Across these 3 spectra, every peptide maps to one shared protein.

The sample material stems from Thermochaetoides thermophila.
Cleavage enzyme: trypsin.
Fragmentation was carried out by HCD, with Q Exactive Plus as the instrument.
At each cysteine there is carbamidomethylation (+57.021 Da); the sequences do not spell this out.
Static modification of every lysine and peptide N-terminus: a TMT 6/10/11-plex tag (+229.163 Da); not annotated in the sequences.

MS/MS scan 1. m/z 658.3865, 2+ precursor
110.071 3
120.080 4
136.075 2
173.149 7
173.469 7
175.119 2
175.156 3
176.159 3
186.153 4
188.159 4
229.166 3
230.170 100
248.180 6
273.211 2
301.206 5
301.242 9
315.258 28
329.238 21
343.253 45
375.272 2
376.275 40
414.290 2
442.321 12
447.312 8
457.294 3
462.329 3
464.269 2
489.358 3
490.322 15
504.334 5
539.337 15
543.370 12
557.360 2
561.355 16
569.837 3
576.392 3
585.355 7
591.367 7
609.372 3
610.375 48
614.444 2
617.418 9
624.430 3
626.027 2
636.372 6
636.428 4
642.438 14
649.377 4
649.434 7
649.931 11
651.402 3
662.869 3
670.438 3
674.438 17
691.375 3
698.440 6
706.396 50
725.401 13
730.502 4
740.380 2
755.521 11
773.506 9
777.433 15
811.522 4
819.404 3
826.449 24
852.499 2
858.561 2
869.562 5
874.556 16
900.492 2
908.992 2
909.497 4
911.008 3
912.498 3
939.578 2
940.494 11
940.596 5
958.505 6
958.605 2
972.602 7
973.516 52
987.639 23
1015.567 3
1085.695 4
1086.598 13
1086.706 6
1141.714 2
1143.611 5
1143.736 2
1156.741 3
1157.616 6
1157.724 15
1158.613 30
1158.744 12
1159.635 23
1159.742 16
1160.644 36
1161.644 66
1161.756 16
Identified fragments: 376.28: y1 +K, 539.34: y2 +Y, 610.38: y3 +A, 725.40: y4 +D, 826.45: y5 +T, 973.52: y6 +F, 343.25: b1 +I, 490.32: b2 +F, 591.37: b3 +T, 706.40: b4 +D, 777.43: b5 +A, 940.49: b6 +Y, 315.26: a1, 462.33: a2, 912.50: a6, 649.38: prec-H2O++, 120.08: imm F, 136.08: imm Y, 230.17: intact tag
Best candidate: IFTDAYK, 99%
Looks chimeric with: VLTVINAK [z=2] - 442.32: b2, 447.31: y2, 543.37: b3, 561.36: y3, 642.44: b4, 674.44: y4, 755.52: b5, 773.51: y5, 869.56: b6, 874.56: y6, 940.60: b7, 987.64: y7

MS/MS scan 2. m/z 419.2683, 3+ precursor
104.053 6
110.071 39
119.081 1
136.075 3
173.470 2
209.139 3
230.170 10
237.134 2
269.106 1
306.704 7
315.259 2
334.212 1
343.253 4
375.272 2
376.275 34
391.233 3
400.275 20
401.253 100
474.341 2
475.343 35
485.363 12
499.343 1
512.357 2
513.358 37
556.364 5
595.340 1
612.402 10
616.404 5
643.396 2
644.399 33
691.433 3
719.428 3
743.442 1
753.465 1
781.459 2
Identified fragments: 376.28: y1 +K, 475.34: y2 +V, 612.40: y3 +H, 306.70: y3++, 743.44: y4 +M, 343.25: b1 +L, 400.28: b2 +G, 513.36: b3 +I, 644.40: b4 +M, 781.46: b5 +H, 391.23: b5++, 315.26: a1, 485.36: a3, 616.40: a4, 753.47: a5, 209.14: internal HV-CO, 237.13: internal HV, 269.11: internal MH, 104.05: imm M, 110.07: imm H, 230.17: intact tag
Best candidate: LGIMHVK, 99%

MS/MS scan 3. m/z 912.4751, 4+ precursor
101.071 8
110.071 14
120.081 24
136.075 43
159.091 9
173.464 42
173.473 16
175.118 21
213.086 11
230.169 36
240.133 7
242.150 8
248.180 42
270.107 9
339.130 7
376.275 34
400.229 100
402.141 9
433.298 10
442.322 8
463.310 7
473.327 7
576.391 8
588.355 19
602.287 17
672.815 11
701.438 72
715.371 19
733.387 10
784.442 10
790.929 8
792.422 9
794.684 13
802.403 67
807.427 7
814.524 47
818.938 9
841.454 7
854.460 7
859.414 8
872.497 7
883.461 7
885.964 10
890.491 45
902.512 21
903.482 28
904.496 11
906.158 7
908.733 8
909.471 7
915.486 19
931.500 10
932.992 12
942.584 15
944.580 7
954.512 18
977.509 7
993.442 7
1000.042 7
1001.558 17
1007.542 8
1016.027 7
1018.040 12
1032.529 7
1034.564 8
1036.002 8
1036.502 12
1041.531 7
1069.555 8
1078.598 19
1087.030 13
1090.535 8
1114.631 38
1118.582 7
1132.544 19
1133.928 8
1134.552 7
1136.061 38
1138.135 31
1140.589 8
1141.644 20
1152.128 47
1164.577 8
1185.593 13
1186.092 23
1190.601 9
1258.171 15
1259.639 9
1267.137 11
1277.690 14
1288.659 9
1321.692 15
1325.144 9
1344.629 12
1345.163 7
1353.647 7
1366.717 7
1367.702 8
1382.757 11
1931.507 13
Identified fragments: 175.12: y1 +R, 400.23: y3 +PQ, 602.29: y5 +SD, 715.37: y6 +L, 802.40: y7 +S, 915.49: y8 +I, 1132.54: y10 +GC, 1344.63: y12 +PD, 672.82: y12++, 1036.00: y19++, 1136.06: y21++ +VT, 1185.59: y22++ +V, 1267.14: y23++ +Y, 588.36: b4, 701.44: b5 +L, 814.52: b6 +L, 942.58: b7 +Q, 1114.63: b9 +GD, 1277.69: b10 +Y, 902.51: b15++, 1001.56: b17++ +PT, 1078.60: b19++ +PG, 1152.13: b20++ +F, 1258.17: b22++ +PD, 473.33: a3, 213.09: internal PD, 242.15: internal LQ, 270.11: internal PDG, 101.07: imm Q, 120.08: imm F, 136.08: imm Y, 230.17: intact tag, 1036.50: y19++ 13C, 1186.09: y22++ 13C
Best candidate: LTGSLLQGDYVVTARPTPGFPDGCISLSDPQR, 99%

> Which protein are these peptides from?
Vesicular-fusion protein SEC18 (CTHT_0006660, G0RYH0, Chaetomium thermophilum).

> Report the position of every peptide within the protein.
LTGSLLQGDYVVTARPTPGFPDGCISLSDPQR (161-192), LGIMHVK (374-380), IFTDAYK (714-720).

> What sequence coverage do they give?
Residue count: 46 covered of 900 total (5%).